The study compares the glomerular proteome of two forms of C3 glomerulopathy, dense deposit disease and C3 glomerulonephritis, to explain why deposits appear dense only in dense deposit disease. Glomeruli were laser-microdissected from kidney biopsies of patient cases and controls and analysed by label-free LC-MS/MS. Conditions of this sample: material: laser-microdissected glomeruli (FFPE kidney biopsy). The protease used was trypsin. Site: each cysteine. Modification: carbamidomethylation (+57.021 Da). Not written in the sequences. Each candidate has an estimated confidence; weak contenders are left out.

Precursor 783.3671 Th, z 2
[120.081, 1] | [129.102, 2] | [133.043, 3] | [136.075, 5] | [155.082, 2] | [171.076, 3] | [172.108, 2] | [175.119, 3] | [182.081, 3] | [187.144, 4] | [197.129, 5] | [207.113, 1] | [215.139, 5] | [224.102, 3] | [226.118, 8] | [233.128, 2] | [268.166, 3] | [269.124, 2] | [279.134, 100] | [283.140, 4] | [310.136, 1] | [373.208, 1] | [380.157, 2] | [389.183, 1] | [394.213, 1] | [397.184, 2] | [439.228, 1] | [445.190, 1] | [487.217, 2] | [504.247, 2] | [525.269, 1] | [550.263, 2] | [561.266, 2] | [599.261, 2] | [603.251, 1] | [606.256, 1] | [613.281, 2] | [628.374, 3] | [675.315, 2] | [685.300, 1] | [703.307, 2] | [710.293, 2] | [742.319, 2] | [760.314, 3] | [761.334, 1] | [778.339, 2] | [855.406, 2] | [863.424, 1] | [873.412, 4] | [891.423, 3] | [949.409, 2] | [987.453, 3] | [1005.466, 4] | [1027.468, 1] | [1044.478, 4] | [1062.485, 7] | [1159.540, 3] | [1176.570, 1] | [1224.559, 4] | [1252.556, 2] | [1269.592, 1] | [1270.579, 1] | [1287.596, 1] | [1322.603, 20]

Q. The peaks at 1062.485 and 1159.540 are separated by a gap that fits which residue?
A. gap=97.055; residue=proline (P); residue mass=97.053

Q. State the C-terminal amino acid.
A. That is tyrosine (Y).

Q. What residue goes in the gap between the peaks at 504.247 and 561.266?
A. The separation is 57.019, consistent with glycine (G) at residue mass 57.021.

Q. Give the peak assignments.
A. y1 (182.081), y2 (279.134), y4 (504.247), y5 (561.266), y6 (675.315), b2 (215.139), b4 (373.208), b8 (778.339), b9 (891.423), b10 (1005.466), b11 (1062.485), b12 (1159.540), b13 (1287.596), y3-H2O (389.183), y4-NH3 (487.217), b2-H2O (197.129), b3-H2O (268.166), b7-H2O (703.307), b9-H2O (873.412), b10-H2O (987.453), b11-H2O (1044.478), b13-H2O (1269.592), b13-NH3 (1270.579), a2 (187.144), a9 (863.424), internal-GP (155.082), internal-PQ (226.118), internal-NGP (269.124), internal-GPQ (283.140), internal-NGPQ (397.184), immonium C(cam) (133.043), immonium Y (136.075)

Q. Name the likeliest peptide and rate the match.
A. LTASSTCGLNGPQPY
Estimated confidence: 99%

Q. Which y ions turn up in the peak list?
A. y1, y2, y4, y5 and y6.

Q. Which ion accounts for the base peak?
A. At m/z 279.134: y2, corresponding to the last 2 residues (PY), charge 1+.

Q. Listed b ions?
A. b2, b4, b8, b9, b10, b11, b12 and b13.